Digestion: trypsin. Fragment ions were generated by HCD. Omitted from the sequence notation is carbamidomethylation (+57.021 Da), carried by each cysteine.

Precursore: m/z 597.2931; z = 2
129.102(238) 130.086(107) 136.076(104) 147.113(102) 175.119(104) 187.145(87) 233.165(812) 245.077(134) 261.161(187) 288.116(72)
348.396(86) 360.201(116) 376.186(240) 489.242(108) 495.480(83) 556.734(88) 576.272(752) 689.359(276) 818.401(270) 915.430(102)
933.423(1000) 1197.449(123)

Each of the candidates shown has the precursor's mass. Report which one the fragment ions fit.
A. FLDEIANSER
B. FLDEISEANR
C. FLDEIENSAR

Candidate B, FLDEISEANR. The b and y ions that match come to 7 for A, 9 for B and 7 for C.

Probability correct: 99%
Identified fragments: 175.119: y1 | 360.201: y3 | 489.242: y4 | 576.272: y5 | 689.359: y6 | 818.401: y7 | 933.423: y8 | 261.161: b2 | 376.186: b3 | 233.165: a2 | 245.077: internal DE